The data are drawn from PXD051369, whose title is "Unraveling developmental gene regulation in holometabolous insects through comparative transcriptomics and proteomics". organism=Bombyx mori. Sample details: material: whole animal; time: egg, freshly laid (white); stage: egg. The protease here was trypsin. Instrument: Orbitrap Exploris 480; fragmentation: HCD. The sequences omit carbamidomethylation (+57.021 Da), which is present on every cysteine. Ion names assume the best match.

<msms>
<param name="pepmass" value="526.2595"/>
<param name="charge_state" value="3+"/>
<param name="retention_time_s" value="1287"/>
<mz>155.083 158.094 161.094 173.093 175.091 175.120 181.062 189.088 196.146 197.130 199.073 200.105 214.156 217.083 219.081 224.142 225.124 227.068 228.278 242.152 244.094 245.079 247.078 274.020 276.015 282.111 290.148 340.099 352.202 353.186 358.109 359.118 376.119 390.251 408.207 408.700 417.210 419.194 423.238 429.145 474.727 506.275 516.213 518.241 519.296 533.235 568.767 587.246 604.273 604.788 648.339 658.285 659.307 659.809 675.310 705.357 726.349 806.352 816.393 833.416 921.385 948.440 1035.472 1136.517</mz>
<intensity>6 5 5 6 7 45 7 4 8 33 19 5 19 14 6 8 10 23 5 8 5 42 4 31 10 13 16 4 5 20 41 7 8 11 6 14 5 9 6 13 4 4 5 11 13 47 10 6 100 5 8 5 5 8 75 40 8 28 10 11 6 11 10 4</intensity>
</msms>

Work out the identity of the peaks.
175.120 is y1; 390.251 is y3; 519.296 is y4; 648.339 is y5; 705.357 is y6; 353.186 is y6^2; 833.416 is y7; 417.210 is y7^2; 948.440 is y8; 474.727 is y8^2; 1035.472 is y9; 518.241 is y9^2; 1136.517 is y10; 568.767 is y10^2; 604.273 is y11^2; 242.152 is b2; 158.094 is y1-NH3; 816.393 is y7-NH3; 408.207 is y7-H2O^2; 408.700 is y7-NH3^2; 659.307 is y12-H2O^2; 659.809 is y12-NH3^2; 224.142 is b2-H2O; 225.124 is b2-NH3; 352.202 is b3-H2O; 423.238 is b4-H2O; 726.349 is b7-H2O; 214.156 is a2; 155.083 is internal AT-H2O; 161.094 is internal TS-CO; 173.093 is internal AT; 189.088 is internal TS; 199.073 is internal ES-H2O; 200.105 is internal QA; 217.083 is internal ES; 244.094 is internal DQ

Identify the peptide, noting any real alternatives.
  QLQATSDQGEESKR: high

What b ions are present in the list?
b2.

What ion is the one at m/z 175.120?
The ion y1 gives the peak at m/z 175.120; it corresponds to the last residue (R), charge 1+.

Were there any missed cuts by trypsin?
The number of missed sites is 1: after K13.